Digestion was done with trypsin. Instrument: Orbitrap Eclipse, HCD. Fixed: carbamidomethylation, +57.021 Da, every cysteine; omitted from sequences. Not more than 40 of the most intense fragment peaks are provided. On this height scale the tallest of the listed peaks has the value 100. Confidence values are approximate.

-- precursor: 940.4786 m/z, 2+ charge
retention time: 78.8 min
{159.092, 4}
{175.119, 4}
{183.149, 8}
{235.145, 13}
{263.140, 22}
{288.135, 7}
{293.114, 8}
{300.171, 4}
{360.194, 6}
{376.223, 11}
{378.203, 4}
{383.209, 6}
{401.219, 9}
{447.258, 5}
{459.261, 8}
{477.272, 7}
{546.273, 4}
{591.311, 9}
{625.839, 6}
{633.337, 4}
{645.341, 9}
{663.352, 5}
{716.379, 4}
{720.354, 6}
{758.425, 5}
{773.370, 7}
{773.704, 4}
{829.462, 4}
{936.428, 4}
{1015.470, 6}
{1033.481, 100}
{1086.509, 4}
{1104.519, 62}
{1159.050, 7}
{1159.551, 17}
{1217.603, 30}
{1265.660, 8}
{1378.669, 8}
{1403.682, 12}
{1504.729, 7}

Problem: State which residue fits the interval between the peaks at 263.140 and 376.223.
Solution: That is a gap of 113.083, so it matches leucine or isoleucine (L/I) (residue mass 113.084).

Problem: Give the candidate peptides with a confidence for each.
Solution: VYLTWLAPSEEGSATQK [firm]

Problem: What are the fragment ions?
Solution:
y4: 447.26
y6: 591.31
y7: 720.35
y9: 936.43
y10: 1033.48
y11: 1104.52
y12: 1217.60
y13: 1403.68
b2: 263.14
b3: 376.22
b4: 477.27
b5: 663.35
b14: 1504.73
y10-H2O: 1015.47
y11-H2O: 1086.51
b4-H2O: 459.26
b5-H2O: 645.34
b6-H2O: 758.43
b7-H2O: 829.46
a2: 235.15
internal-TW: 288.14
internal-WL: 300.17
internal-YLT-H2O: 360.19
internal-YLT: 378.20
internal-LTW-H2O: 383.21
internal-LTW: 401.22
imm W: 159.09

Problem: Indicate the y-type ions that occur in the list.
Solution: y4, y6, y7, y9, y10, y11, y12 and y13.

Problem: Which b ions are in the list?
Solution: b2, b3, b4, b5 and b14.